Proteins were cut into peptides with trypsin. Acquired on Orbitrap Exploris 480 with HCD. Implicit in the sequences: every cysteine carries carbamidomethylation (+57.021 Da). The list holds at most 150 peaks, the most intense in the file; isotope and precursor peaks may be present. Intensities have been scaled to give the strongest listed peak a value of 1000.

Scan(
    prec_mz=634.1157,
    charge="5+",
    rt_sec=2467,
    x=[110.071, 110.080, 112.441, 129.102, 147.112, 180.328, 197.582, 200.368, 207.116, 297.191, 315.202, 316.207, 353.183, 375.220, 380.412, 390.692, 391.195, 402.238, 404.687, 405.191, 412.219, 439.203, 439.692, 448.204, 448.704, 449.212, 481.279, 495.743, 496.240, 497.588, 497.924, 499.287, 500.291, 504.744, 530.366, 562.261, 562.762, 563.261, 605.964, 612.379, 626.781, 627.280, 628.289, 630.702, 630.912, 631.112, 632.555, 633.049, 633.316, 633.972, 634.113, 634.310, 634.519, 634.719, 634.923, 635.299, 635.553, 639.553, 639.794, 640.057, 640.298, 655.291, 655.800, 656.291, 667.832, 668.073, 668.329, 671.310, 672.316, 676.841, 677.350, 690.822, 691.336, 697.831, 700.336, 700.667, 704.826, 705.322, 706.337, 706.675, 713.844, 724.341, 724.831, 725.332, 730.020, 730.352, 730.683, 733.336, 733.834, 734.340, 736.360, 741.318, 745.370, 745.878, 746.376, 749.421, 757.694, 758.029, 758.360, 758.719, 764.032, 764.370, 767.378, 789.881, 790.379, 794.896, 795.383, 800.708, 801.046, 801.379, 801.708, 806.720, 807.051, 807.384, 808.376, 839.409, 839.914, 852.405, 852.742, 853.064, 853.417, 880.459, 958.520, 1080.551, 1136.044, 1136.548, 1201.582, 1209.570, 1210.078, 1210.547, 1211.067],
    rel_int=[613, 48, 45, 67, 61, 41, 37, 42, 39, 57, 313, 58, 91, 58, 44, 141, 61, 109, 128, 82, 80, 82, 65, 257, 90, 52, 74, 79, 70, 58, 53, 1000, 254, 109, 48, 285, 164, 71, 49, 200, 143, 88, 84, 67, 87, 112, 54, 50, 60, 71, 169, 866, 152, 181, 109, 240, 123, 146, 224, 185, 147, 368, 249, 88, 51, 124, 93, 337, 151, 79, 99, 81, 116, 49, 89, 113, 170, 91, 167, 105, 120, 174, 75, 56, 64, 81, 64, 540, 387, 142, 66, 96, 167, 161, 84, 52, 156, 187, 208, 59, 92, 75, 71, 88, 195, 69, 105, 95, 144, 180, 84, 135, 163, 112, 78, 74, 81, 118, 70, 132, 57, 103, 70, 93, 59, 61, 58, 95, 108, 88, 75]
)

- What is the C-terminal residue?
  K = lysine.

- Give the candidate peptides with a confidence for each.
  RPSTNDHSLDEGVGLVHSNTATEHIPSPAK
Confidence: 0.99

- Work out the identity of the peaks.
  y5+ 499.29
imm(H) 110.07
b14++ 733.34
b14++ isotope 733.83
b12++ 655.29
b6+ 671.31
y3+ 315.20
b10++ 562.26
b8++ 448.20
y5+ isotope 500.29
y6+ 612.38
b14-H2O++ 724.34
b13++ 704.83
p^5 634.11
y14++ 745.37
b20+++ 706.34
b10++ isotope 562.76
b23+++ isotope 807.05
y14++ isotope 745.88
b6+ isotope 672.32
b11++ 626.78
b14++ 2nd isotope 734.34
b23+++ 806.72
b7++ 404.69
b24+++ 852.41
b23+++ 2nd isotope 807.38
y4+ 402.24
b9++ 504.74
b23++ isotope 1210.08
b20+++ isotope 706.68
b23++ 1209.57
y13-NH3++ 668.33
int. PSPA 353.18
b13++ isotope 705.32
b8++ isotope 448.70
b11++ isotope 627.28
b15++ 789.88
y14++ 2nd isotope 746.38
b7++ isotope 405.19
b8-H2O++ 439.20
b21+++ isotope 730.35
b16++ isotope 839.91
y13++ 676.84
b9-H2O++ 495.74
b7+ 808.38
b14-NH3++ 724.83
y5-H2O+ 481.28
b16++ 839.41
b10++ 2nd isotope 563.26
b24+++ isotope 852.74
b9-H2O++ isotope 496.24
y15++ 794.90
p-NH3^5 630.70
y1-H2O+ 129.10
y14-H2O++ 736.36
b8-NH3++ 439.69
b21+++ 2nd isotope 730.68
b21+++ 730.02
b22-H2O++ isotope 1136.55
y1+ 147.11
b22-H2O++ 1136.04
y3+ isotope 316.21
y7++ 375.22
y3-H2O+ 297.19
b14-NH3++ isotope 725.33
y7+ 749.42
y13-H2O++ 667.83

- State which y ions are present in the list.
  y1, y3, y4, y5, y6, y7, y13, y14 and y15.